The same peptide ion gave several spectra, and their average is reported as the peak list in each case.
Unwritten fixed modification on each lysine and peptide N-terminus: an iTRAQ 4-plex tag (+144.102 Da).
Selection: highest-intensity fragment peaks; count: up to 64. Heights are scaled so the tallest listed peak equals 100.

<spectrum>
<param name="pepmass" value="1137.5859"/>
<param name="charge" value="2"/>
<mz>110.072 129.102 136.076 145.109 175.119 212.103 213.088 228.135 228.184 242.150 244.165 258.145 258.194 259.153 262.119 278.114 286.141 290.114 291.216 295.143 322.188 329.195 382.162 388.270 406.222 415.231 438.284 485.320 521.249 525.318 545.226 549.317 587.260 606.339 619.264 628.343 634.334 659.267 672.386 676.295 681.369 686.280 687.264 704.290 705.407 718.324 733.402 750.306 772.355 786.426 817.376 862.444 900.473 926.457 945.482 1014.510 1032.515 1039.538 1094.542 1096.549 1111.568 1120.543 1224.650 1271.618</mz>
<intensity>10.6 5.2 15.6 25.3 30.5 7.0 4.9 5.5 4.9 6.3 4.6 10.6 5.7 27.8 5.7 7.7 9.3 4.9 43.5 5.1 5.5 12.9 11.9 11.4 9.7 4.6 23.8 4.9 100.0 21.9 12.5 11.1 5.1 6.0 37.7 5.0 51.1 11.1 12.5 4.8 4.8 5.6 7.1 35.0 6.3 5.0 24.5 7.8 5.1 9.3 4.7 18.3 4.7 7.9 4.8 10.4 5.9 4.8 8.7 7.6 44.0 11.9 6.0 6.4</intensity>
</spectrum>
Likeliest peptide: NFDLVETSLPNNNFSFK
Estimated confidence: near certain
Calculated monoisotopic mass: 2273.1572 Da | Cleavages seen: 15 of 16 | Residues the ladder does not order: T7-S8
Identified fragments:
145.109 → intact tag
212.103 → int(PN)
259.153 → b1+
262.119 → int(NF)
291.216 → y1+
406.222 → b2+
438.284 → y2+
521.249 → b3+
525.318 → y3+
587.260 → int(PNNNF)
606.339 → a4+
634.334 → b4+
672.386 → y4+
705.407 → a5+
733.402 → b5+
786.426 → y5+
862.444 → b6+
900.473 → y6+
945.482 → b7-H2O+
1014.510 → y7+
1032.515 → b8-H2O+
1094.542 → y8-NH3+
1111.568 → y8+
1224.650 → y9+

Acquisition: The sample originates from Plasmodium falciparum. Fragmentation technique: HCD.